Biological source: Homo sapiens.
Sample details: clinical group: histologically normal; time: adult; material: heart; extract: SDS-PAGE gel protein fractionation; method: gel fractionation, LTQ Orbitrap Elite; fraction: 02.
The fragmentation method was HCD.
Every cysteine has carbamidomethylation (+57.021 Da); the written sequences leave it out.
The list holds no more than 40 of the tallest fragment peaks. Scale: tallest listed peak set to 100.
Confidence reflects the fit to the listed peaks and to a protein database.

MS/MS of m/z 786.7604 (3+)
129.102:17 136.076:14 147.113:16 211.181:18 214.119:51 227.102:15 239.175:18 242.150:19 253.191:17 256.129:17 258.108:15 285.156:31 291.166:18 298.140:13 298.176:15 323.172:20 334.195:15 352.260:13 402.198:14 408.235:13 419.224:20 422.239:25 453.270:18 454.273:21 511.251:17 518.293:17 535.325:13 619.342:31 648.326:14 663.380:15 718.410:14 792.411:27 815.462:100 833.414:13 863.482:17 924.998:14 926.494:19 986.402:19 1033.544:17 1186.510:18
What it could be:
1. VNAPEPPQVLQELQPVTVQSGK	99%
Error: +0.1 ppm
Cleavages seen: 11 of 21
Source protein: Titin (TTN, Q8WZ42)
Species: Homo sapiens
Precursor neutral mass: 2357.259 Da
Explained peaks: y1-H2O at 129.102, y1 at 147.113, b2 at 214.119, internal PE at 227.102, internal LQ at 242.150, internal QE at 258.108, b3 at 285.156, y3 at 291.166, internal APE at 298.140, internal PVT at 298.176, internal PPQ at 323.172, y4-NH3 at 402.198, y8(2+) at 408.235, y4 at 419.224, internal PPQV at 422.239, b5 at 511.251, y5 at 518.293, internal PPQVL at 535.325, y6 at 619.342, internal PPQVLQ at 663.380, y7 at 718.410, y8 at 815.462, b8 at 833.414, y9-NH3 at 926.494